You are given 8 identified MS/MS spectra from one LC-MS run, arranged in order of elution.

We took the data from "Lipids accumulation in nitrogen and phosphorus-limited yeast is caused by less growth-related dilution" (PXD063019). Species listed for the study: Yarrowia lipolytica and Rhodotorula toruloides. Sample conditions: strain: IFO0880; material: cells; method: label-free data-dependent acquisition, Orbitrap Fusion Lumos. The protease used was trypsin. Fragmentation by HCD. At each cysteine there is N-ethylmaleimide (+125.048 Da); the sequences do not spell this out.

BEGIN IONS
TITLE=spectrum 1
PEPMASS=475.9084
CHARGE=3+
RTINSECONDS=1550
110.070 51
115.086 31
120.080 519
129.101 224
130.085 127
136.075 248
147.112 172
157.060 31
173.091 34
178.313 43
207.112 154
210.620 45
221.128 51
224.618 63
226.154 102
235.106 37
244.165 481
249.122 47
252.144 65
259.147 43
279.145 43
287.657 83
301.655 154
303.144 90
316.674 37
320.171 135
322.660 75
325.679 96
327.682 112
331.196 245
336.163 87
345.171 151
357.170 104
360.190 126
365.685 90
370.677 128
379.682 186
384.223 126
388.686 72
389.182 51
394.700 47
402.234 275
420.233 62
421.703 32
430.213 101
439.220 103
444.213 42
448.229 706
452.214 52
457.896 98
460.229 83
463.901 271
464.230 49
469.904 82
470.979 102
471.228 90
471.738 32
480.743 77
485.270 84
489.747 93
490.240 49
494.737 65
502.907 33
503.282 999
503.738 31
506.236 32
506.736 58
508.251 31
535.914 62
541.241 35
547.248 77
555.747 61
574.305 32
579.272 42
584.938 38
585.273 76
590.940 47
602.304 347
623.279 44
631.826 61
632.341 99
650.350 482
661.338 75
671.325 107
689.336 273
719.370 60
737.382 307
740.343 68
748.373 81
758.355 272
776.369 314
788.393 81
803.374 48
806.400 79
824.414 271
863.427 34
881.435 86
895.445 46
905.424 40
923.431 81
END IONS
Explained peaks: 147.112: y1 | 244.165: y2 | 331.196: y3 | 402.234: y4 | 503.282: y5 | 252.144: y5^2 | 650.350: y6 | 325.679: y6^2 | 737.382: y7 | 824.414: y8 | 881.435: y9 | 489.747: y10^2 | 631.826: y12^2 | 320.171: b2 | 448.229: b3 | 224.618: b3^2 | 602.304: b5 | 301.655: b5^2 | 689.336: b6 | 345.171: b6^2 | 776.369: b7 | 388.686: b7^2 | 923.431: b8 | 129.101: y1-18 | 130.085: y1-17 | 226.154: y2-18 | 384.223: y4-18 | 485.270: y5-18 | 632.341: y6-18 | 316.674: y6-18^2 | 719.370: y7-18 | 360.190: y7-18^2 | 806.400: y8-18 | 863.427: y9-18 | 480.743: y10-18^2 | 303.144: b2-17 | 585.273: b5-17 | 671.325: b6-18 | 336.163: b6-18^2 | 758.355: b7-18 | 379.682: b7-18^2 | 905.424: b8-18 | 503.738: b9-18^2 | 420.233: a3 | 574.305: a5 | 661.338: a6 | 748.373: a7 | 895.445: a8 | 469.904: prec-18^3 | 173.091: int(TA) | 207.112: int(SF-28) | 221.128: int(FT-28) | 235.106: int(SF) | 249.122: int(FT) | 120.080: Imm-F | 136.075: Imm-Y
Putative peptide: YRQPGSSFTASPK
Assignment confidence: 99%
Precursor mass error: -1.0 ppm | Precursor neutral mass: 1424.703 Da

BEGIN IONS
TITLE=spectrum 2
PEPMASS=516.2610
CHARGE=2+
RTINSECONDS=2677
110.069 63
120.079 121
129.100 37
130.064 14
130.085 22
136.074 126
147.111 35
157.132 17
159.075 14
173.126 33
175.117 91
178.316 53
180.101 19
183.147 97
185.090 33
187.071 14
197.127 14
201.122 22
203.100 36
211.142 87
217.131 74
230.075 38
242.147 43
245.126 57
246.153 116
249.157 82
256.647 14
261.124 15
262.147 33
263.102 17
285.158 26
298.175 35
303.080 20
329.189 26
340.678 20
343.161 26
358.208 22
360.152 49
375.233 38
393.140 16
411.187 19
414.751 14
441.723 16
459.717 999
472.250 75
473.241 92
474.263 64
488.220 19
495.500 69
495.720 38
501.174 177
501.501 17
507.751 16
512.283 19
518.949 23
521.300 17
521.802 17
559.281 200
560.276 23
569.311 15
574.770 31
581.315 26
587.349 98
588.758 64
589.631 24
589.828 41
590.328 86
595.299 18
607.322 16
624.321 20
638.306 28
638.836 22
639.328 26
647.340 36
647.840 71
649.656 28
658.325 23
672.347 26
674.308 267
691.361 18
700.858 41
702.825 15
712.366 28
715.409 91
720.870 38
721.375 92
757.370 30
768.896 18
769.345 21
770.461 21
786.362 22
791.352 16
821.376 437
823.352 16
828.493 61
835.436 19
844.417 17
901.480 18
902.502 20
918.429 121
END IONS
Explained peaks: 175.117: y1 | 246.153: y2 | 472.250: y4 | 559.281: y5 | 674.308: y6 | 821.376: y7 | 411.187: y7^2 | 918.429: y8 | 459.717: y8^2 | 211.142: b2 | 358.208: b3 | 473.241: b4 | 560.276: b5 | 786.362: b7 | 183.147: a2 | 507.751: prec-17^2 | 185.090: int(SP) | 217.131: int(PF-28) | 245.126: int(PF) | 263.102: int(FD) | 360.152: int(PFD) | 120.079: Imm-F
Putative peptide: LPFDSPEAR
Assignment confidence: 99%
Precursor mass error: -0.9 ppm | Precursor neutral mass: 1030.507 Da

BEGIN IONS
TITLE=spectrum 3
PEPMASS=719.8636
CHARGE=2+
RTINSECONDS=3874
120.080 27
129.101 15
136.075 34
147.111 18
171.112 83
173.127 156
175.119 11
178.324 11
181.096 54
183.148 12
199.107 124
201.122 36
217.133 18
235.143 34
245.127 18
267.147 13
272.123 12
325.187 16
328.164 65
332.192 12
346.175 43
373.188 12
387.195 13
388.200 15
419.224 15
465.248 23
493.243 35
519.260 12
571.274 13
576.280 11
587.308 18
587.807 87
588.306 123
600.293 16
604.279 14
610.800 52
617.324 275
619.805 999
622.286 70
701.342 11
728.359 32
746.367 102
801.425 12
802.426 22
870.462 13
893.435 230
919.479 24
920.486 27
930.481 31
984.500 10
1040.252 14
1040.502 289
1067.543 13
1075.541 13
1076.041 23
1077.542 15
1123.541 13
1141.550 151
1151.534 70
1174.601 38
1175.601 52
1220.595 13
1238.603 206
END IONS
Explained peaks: 147.111: y1 | 332.192: y3 | 419.224: y4 | 617.324: y6 | 746.367: y7 | 893.435: y8 | 1040.502: y9 | 1141.550: y10 | 571.274: y10^2 | 1238.603: y11 | 619.805: y11^2 | 201.122: b2 | 129.101: y1-18 | 600.293: y6-17 | 728.359: y7-18 | 1123.541: y10-18 | 1220.595: y11-18 | 610.800: y11-18^2 | 173.127: a2 | 171.112: int(PT-28) | 181.096: int(PT-18) | 199.107: int(PT) | 328.164: int(PTF-18) | 346.175: int(PTF) | 493.243: int(PTFF) | 622.286: int(PTFFE) | 120.080: Imm-F
Putative peptide: SIPTFFEPTSNAK
Assignment confidence: 99%
Precursor mass error: -0.9 ppm | Precursor neutral mass: 1437.713 Da

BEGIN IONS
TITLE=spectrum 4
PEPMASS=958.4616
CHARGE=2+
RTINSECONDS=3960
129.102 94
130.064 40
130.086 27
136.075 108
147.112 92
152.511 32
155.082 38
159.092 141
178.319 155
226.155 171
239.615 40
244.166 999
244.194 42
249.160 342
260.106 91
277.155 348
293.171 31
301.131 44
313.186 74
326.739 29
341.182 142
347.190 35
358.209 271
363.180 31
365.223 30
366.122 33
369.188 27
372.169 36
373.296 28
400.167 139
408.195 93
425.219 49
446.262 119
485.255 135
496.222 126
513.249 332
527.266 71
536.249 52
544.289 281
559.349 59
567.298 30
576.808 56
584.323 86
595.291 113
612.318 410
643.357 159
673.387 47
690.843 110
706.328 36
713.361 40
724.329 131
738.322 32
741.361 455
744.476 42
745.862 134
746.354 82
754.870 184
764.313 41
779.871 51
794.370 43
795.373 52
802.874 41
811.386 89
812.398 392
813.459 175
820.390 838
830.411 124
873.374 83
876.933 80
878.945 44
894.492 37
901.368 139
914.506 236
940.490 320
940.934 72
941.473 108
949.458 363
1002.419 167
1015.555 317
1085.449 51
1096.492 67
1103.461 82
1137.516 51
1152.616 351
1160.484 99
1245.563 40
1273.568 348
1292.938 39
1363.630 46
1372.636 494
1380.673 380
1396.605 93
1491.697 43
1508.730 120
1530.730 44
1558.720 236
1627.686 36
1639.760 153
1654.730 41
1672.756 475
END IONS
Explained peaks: 147.112: y1 | 244.166: y2 | 358.209: y3 | 544.289: y4 | 643.357: y5 | 813.459: y7 | 914.506: y8 | 1015.555: y9 | 1152.616: y10 | 576.808: y10^2 | 1380.673: y11 | 690.843: y11^2 | 1508.730: y12 | 754.870: y12^2 | 1639.760: y13 | 820.390: y13^2 | 876.933: y14^2 | 277.155: b2 | 408.195: b3 | 536.249: b4 | 764.313: b5 | 901.368: b6 | 1002.419: b7 | 1103.461: b8 | 1160.484: b9 | 1273.568: b10 | 1372.636: b11 | 1558.720: b12 | 779.871: b12^2 | 1672.756: b13 | 129.102: y1-18 | 130.086: y1-17 | 226.155: y2-18 | 341.182: y3-17 | 527.266: y4-17 | 1363.630: y11-17 | 1491.697: y12-17 | 745.862: y12-18^2 | 746.354: y12-17^2 | 811.386: y13-18^2 | 1085.449: b8-18 | 1654.730: b13-18 | 249.160: a2 | 873.374: a6 | 1530.730: a12 | 949.458: prec-18^2 | 260.106: int(MQ) | 301.131: int(WN) | 366.122: int(CH) | 136.075: Imm-Y | 159.092: Imm-W
Putative peptide: YIMQCHTTGLVWNPK
Assignment confidence: 99%
Precursor mass error: -1.8 ppm | Precursor neutral mass: 1914.909 Da

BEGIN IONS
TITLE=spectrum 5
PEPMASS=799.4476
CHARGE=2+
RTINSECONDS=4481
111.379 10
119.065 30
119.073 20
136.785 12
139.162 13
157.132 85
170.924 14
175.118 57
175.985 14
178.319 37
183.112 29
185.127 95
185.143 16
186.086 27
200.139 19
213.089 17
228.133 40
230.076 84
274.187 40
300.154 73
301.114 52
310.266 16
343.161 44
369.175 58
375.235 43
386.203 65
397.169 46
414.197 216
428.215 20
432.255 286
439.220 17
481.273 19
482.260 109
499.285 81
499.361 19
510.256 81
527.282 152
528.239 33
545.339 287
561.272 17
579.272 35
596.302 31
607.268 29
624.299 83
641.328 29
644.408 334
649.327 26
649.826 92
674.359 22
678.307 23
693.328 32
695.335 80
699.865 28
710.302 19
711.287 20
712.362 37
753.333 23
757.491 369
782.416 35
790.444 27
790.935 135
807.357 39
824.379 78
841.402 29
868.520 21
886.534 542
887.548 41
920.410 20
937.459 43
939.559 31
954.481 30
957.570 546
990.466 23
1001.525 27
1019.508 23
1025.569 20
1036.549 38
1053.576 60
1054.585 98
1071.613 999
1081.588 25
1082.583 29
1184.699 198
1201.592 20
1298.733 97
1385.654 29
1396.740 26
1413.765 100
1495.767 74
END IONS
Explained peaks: 175.118: y1 | 274.187: y2 | 375.235: y3 | 432.255: y4 | 545.339: y5 | 644.408: y6 | 757.491: y7 | 886.534: y8 | 957.570: y9 | 1071.613: y10 | 1184.699: y11 | 1298.733: y12 | 1413.765: y13 | 185.127: b2 | 300.154: b3 | 414.197: b4 | 527.282: b5 | 641.328: b6 | 712.362: b7 | 841.402: b8 | 954.481: b9 | 868.520: y8-18 | 939.559: y9-18 | 1054.585: y10-17 | 1396.740: y13-17 | 397.169: b4-17 | 510.256: b5-17 | 624.299: b6-17 | 695.335: b7-17 | 824.379: b8-17 | 937.459: b9-17 | 157.132: a2 | 386.203: a4 | 499.285: a5 | 790.444: prec-18^2 | 790.935: prec-17^2 | 186.086: int(NA) | 200.139: int(NL-28) | 228.133: int(NL) | 230.076: int(DN) | 301.114: int(ADN) | 343.161: int(DNL) | 428.215: int(LNAE)
Putative peptide: LADNLNAEIVLGTVR
Assignment confidence: 99%
Precursor mass error: -1.8 ppm | Precursor neutral mass: 1596.881 Da

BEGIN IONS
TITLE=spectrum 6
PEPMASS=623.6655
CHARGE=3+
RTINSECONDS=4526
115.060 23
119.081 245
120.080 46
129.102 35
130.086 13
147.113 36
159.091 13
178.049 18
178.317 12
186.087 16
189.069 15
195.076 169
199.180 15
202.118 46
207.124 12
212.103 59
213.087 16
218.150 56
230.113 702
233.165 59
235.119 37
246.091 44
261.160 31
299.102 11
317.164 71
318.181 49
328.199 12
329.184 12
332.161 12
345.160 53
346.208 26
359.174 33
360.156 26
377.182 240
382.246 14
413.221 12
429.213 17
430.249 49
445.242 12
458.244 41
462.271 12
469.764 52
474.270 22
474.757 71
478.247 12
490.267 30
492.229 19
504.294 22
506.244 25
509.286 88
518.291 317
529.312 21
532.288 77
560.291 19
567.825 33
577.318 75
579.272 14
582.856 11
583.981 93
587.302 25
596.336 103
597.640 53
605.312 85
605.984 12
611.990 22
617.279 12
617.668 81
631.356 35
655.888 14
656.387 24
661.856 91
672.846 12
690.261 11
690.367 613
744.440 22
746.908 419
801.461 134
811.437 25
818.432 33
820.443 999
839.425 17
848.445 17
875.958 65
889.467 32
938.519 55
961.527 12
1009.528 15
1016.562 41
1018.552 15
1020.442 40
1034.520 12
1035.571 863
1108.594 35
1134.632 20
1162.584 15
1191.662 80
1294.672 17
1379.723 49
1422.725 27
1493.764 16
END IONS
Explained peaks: 147.113: y1 | 218.150: y2 | 346.208: y3 | 532.288: y4 | 631.356: y5 | 744.440: y6 | 801.461: y7 | 938.519: y8 | 469.764: y8^2 | 1035.571: y9 | 518.291: y9^2 | 1134.632: y10 | 567.825: y10^2 | 1191.662: y11 | 596.336: y11^2 | 661.856: y12^2 | 1379.723: y13 | 690.367: y13^2 | 746.908: y14^2 | 820.443: y15^2 | 230.113: b2 | 377.182: b3 | 490.267: b4 | 129.102: y1-18 | 130.086: y1-17 | 328.199: y3-18 | 329.184: y3-17 | 1018.552: y9-17 | 875.958: y16-17^2 | 212.103: b2-18 | 213.087: b2-17 | 359.174: b3-18 | 360.156: b3-17 | 202.118: a2 | 462.271: a4 | 617.668: prec-18^3 | 189.069: int(GM) | 207.124: int(PH-28) | 233.165: int(FL-28) | 235.119: int(PH) | 246.091: int(GMG) | 261.160: int(FL) | 318.181: int(FLG) | 345.160: int(GMGV) | 504.294: int(PHGLV) | 120.080: Imm-F | 159.091: Imm-W
Putative peptide: TQFLGMGVPHGLVWQAK
Assignment confidence: 99%
Precursor mass error: -1.1 ppm | Precursor neutral mass: 1867.975 Da

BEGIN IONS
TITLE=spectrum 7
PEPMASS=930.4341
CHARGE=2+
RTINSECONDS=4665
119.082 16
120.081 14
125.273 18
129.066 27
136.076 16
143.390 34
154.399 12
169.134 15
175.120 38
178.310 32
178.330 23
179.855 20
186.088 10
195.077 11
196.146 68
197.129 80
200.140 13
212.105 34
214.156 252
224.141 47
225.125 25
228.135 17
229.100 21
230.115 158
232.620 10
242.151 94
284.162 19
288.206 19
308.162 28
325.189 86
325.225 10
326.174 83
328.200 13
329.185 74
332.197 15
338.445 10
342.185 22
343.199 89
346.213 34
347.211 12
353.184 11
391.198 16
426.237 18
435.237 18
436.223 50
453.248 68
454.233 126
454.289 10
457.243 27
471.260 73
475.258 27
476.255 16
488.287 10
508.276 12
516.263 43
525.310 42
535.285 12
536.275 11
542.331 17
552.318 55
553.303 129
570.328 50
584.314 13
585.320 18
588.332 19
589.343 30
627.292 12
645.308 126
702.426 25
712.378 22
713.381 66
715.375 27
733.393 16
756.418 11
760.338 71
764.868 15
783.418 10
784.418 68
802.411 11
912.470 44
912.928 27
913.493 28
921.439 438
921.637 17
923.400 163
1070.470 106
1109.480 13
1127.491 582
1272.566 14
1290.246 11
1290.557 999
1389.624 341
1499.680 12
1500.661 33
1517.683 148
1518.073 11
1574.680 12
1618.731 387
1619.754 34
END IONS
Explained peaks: 175.120: y1 | 288.206: y2 | 516.263: y3 | 645.308: y4 | 760.338: y5 | 923.400: y6 | 1070.470: y7 | 1127.491: y8 | 1290.557: y9 | 1389.624: y10 | 1517.683: y11 | 1618.731: y12 | 242.151: b2 | 343.199: b3 | 471.260: b4 | 570.328: b5 | 733.393: b6 | 627.292: y4-18 | 1109.480: y8-18 | 1499.680: y11-18 | 1500.661: y11-17 | 224.141: b2-18 | 225.125: b2-17 | 325.189: b3-18 | 326.174: b3-17 | 453.248: b4-18 | 454.233: b4-17 | 552.318: b5-18 | 553.303: b5-17 | 214.156: a2 | 542.331: a5 | 921.439: prec-18^2 | 200.140: int(QV-28) | 212.105: int(TQ-18) | 228.135: int(QV) | 230.115: int(TQ) | 329.185: int(TQV) | 391.198: int(QVY) | 120.081: Imm-F | 136.076: Imm-Y
Putative peptide: QITQVYGFYDECLR
Assignment confidence: 99%
Precursor mass error: -1.3 ppm | Precursor neutral mass: 1858.854 Da

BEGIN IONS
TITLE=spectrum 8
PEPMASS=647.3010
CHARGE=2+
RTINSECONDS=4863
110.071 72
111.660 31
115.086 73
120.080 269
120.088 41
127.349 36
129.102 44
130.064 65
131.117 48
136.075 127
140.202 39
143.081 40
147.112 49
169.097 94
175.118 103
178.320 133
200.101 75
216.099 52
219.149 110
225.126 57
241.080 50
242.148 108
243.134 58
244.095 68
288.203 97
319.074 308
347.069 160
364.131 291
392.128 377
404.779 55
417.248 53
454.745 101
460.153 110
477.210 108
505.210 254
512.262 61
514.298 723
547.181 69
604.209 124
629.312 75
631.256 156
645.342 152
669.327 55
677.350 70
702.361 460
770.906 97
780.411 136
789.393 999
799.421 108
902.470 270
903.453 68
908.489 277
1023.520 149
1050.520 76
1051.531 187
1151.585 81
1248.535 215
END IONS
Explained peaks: 175.118: y1 | 288.203: y2 | 417.248: y3 | 514.298: y4 | 645.342: y5 | 702.361: y6 | 789.393: y7 | 902.470: y8 | 392.128: b2 | 505.210: b3 | 631.256: b5-18 | 364.131: a2 | 477.210: a3 | 243.134: int(EL) | 136.075: Imm-Y
Putative peptide: CYLSGMPELR
Assignment confidence: 99%
Precursor mass error: -1.5 ppm | Precursor neutral mass: 1292.587 Da